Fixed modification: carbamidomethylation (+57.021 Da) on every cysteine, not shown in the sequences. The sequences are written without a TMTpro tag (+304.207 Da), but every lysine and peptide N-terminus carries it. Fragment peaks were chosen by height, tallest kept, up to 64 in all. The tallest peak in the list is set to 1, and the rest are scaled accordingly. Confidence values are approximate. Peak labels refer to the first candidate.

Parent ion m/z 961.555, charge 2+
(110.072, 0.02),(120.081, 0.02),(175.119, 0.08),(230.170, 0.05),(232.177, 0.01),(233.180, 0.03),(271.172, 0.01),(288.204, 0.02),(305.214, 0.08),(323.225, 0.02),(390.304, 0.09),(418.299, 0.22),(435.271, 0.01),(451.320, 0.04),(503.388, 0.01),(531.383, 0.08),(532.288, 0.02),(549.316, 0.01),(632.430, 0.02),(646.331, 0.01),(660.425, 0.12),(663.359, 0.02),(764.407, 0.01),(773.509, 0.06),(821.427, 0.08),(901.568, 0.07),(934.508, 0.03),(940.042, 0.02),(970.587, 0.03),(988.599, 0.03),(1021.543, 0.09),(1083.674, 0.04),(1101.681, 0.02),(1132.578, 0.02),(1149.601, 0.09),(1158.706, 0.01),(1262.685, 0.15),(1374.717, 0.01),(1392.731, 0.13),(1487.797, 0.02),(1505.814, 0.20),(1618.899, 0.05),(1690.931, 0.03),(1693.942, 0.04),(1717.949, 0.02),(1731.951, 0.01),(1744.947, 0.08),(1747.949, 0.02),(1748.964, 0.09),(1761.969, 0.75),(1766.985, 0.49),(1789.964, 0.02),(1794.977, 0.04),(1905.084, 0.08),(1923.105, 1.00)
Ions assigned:
120.081: Imm-F
175.119: y1
288.204: y2
305.214: whole tag
390.304: a1
418.299: b1
435.271: y3
503.388: a2
531.383: b2
532.288: y4-NH3
549.316: y4
632.430: a3
646.331: y5-NH3
660.425: b3
663.359: y5
764.407: y6
773.509: b4
821.427: y7
901.568: b5
934.508: y8
970.587: b6-H2O
988.599: b6
1021.543: y9
1083.674: b7-H2O
1101.681: b7
1132.578: y10-NH3
1149.601: y10
1158.706: b8
1262.685: y11
1487.797: y13-NH3
Ranked matches:
- LLELQSIGTNNFLR (confidence 99%)
Chemical formula: C80[13C]7H145N21[15N]2O25
Calculated monoisotopic mass: 1921.0958 Da
Stretches of unproven order: none

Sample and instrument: Sample organism: Python bivittatus. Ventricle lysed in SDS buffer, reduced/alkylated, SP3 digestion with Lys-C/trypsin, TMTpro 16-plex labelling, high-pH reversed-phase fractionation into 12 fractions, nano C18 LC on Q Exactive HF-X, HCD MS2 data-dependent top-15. The sample: material: heart ventricle tissue; mixed: pooled feeding timepoints (TMT multiplex). Proteins were proteolysed with trypsin. Measurements were performed with Q Exactive HF-X as the instrument. Charge deconvolution was applied to those fragments whose charge was readable.